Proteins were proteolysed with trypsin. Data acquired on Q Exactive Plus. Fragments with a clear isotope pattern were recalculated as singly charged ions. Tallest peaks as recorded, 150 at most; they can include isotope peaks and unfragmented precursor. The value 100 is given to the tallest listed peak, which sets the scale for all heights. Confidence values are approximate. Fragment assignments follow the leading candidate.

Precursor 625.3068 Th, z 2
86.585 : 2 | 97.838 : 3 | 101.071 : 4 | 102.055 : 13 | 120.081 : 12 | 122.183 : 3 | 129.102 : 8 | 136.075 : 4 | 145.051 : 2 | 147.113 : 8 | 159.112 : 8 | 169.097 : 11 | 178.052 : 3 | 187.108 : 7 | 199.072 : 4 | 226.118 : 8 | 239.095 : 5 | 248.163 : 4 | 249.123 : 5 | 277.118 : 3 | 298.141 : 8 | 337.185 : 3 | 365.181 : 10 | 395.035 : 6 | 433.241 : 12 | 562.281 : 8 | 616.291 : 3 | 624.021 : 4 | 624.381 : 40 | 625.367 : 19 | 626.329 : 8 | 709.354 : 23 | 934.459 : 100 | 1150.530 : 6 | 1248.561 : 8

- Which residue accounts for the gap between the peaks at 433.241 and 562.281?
  The gap is 129.040, which matches glutamate (E), residue mass 129.043.

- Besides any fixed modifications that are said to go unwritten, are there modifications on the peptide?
  No reportable modification.

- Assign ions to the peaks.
  934.459	y8
709.354	y6
102.055	imm(E)
433.241	y4
120.081	imm(F)
169.097	b2-H2O
147.113	y1
226.118	internal PQ
159.112	a2
298.141	b3-H2O
129.102	y1-H2O
562.281	y5
187.108	b2
1150.530	y10
249.123	internal FE-CO
101.071	imm(Q)
248.163	y2
277.118	internal FE
616.291	prec-H2O++

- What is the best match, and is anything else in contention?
  VSEPQFEGQTK
Match probability: 99%
Competing matches: none in contention

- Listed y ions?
  y1, y2, y4, y5, y6, y8 and y10.